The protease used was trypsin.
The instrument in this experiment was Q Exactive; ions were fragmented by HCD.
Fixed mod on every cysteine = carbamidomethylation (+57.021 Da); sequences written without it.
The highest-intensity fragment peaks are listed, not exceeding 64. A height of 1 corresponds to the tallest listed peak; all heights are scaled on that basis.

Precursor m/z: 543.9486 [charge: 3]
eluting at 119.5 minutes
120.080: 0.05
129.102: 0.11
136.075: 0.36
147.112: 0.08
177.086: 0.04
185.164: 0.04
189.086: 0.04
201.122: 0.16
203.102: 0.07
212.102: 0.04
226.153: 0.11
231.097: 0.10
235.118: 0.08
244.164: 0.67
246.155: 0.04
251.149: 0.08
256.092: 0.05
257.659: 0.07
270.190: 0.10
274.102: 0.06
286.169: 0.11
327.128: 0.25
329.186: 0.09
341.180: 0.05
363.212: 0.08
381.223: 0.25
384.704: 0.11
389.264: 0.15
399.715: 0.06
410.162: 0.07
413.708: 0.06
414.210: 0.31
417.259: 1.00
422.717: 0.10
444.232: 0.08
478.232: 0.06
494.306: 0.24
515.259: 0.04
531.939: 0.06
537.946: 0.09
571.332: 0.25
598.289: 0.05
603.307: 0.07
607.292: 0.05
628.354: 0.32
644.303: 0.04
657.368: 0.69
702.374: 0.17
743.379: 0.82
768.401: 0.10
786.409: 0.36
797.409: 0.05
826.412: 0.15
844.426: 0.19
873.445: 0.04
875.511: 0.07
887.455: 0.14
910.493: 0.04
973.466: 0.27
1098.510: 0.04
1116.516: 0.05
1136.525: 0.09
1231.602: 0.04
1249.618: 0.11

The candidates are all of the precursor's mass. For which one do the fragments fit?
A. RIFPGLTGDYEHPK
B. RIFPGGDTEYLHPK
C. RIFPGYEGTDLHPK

Best fit: B

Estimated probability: 99%
Peaks accounted for: y1 = 147.112; y2 = 244.164; y3 = 381.223; y4 = 494.306; y5 = 657.368; y5++ = 329.186; y6 = 786.409; y7 = 887.455; y7++ = 444.232; y10 = 1116.516; y11++ = 607.292; b2 = 270.190; b3 = 417.259; b4++ = 257.659; b5 = 571.332; b5++ = 286.169; b6 = 628.354; b7 = 743.379; b8 = 844.426; b8++ = 422.717; b9 = 973.466; b10 = 1136.525; b11 = 1249.618; y1-H2O = 129.102; y2-H2O = 226.153; y3-H2O = 363.212; y6-H2O = 768.401; y6-H2O++ = 384.704; y10-H2O = 1098.510; y11-H2O++ = 598.289; b8-H2O = 826.412; b8-H2O++ = 413.708; b9-H2O++ = 478.232; b11-H2O = 1231.602; a3 = 389.264; prec-H2O+++ = 537.946; int. TE-CO = 203.102; int. PGG = 212.102; int. TE = 231.097; int. HP = 235.118; int. LH = 251.149; int. GDT-H2O = 256.092; int. GDT = 274.102; int. PGGD = 327.128; int. YLH = 414.210; F immonium = 120.080; Y immonium = 136.075